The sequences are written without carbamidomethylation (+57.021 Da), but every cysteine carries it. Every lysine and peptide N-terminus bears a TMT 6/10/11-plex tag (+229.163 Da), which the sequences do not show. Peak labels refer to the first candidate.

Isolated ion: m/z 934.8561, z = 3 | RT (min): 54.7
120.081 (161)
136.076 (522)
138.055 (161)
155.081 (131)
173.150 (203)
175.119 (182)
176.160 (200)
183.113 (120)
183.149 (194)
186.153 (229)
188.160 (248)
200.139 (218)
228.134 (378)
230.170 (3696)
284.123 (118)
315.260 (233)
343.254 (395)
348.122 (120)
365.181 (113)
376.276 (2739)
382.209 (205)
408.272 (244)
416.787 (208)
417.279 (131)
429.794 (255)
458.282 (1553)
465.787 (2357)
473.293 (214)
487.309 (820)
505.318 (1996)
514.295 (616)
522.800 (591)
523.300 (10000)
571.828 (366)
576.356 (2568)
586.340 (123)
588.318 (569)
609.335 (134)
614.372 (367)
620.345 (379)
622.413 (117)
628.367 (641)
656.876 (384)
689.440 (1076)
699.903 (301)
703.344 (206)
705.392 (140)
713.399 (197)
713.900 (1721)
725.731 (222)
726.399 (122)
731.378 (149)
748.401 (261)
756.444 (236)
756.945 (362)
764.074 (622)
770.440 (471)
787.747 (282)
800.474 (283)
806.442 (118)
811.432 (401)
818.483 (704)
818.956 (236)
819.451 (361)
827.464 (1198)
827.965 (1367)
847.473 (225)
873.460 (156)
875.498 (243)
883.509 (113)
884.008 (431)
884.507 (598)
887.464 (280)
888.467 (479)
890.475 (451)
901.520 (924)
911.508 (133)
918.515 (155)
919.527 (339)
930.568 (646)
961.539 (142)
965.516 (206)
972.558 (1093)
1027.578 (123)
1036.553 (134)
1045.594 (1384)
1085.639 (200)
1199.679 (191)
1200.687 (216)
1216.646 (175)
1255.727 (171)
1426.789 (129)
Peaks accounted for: 200.139 (internal NI-28); 228.134 (internal NI); 230.170 (cleaved tag); 315.260 (a1); 343.254 (b1); 348.122 (internal AM(+15.99)E); 376.276 (y1); 382.209 (internal PIGN); 408.272 (b3^2+); 458.282 (b2); 465.787 (b4^2+); 473.293 (internal N(+0.98)K); 487.309 (y2-18); 505.318 (y2); 514.295 (b5-18^2+); 523.300 (b5^2+); 571.828 (b6^2+); 576.356 (y3); 588.318 (internal N(+0.98)KD); 609.335 (internal PIGNIN); 628.367 (b7^2+); 656.876 (b8^2+); 689.440 (y4); 703.344 (internal N(+0.98)KDD); 705.392 (b9-17^2+); 713.900 (b9^2+); 770.440 (b10^2+); 800.474 (y5-18); 818.483 (y5); 818.956 (b11-17^2+); 819.451 (b11-17^2+ M+1); 827.464 (b11^2+); 827.965 (b11^2+ M+1); 875.498 (b12-17^2+); 884.008 (b12^2+); 884.507 (b12^2+ M+1); 901.520 (y6-64); 919.527 (b13^2+); 930.568 (b4); 965.516 (y6); 972.558 (y7-64); 1027.578 (b5-18); 1036.553 (y7); 1045.594 (b5); 1085.639 (y8-64); 1199.679 (y9-64); 1200.687 (y9-64 M+1); 1255.727 (b7); 1426.789 (b9)
First choice: LN(+0.98)KDDPIGNINLAM(+15.99)EIAEK
Probability: 99%
Mods: deamidation on N2 and oxidation on M14; Chemical formula: C114[13C]12H211N26[15N]3O39S; Calculated monoisotopic mass: 2801.5453 Da; Mass error: +0.4 ppm; Matched intensity: 81%; Taxon: Mus musculus; Residues whose order the peaks leave open: none

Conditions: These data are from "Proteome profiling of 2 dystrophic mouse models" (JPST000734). The sample derives from Mus musculus. The sample: strain: C57BL/6 background; material: tibialis anterior muscle; health: mixed: healthy and Duchenne muscular dystrophy models; time: 80 weeks of age; multiplexed genotypes: wild type, mdx, mdx52 (3 mice each); fraction: IEF fraction 26. Peptides were generated by digestion with trypsin. Run on Q Exactive, fragmented with HCD.